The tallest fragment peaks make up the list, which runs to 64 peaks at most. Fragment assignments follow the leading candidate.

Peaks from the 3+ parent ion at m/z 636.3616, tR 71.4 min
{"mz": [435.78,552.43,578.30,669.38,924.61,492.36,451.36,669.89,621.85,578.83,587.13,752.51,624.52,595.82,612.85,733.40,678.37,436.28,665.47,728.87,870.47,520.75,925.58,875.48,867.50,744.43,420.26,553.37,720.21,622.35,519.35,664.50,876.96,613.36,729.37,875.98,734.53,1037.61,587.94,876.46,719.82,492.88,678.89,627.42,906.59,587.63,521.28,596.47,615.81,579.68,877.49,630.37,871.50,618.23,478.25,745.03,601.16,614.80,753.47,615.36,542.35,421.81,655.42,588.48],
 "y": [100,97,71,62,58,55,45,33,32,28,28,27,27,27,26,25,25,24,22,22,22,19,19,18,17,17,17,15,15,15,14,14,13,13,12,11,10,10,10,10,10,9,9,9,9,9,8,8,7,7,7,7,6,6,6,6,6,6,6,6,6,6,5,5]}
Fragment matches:
b1: 420.26
b5++: 435.78
y1: 451.36
b6++: 492.36
y7++: 519.35
b7++: 520.75
y2: 552.43
y2 M+1: 553.37
b8++: 578.30
b9-H2O++: 612.85
b9++: 621.85
y3: 665.47
b10-H2O++: 669.38
b10++: 678.37
b11++: 728.87
b4: 733.40
y11++: 744.43
y4: 752.51
y4 M+1: 753.47
y5: 867.50
b5: 870.47
b5 M+1: 871.50
y6: 924.61
y6 M+1: 925.58
y7: 1037.61
Putative IDs: {"(+304.21)-DLAEHIGDSLTK(+304.21)": "99%"}
Mods: a TMTpro tag on the N-terminus and a TMTpro tag on K12
Calculated monoisotopic mass: 1906.0657 Da
Error: -1.4 ppm
Explained intensity: 64%
Bonds covered: 9 of 11
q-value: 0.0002
From protein: Single-stranded DNA-binding protein (KY5_2580, A0A291Q7S6)
Residues: 63-74
Taxon: Streptomyces formicae
Order not shown by the fragments: L2-E4

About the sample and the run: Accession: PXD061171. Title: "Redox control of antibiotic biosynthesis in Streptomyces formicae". The sample was sourced from Streptomyces formicae. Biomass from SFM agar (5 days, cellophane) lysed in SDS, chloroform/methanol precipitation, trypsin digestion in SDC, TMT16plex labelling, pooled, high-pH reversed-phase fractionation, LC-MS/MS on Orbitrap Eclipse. Sample details: material: whole-cell biomass; medium: SFM agar; time: 5 days growth. Peptides were produced with trypsin as the protease. Spectra were recorded on Orbitrap Eclipse using CID fragmentation. The fragment scans are low resolution (about ±0.5 m/z).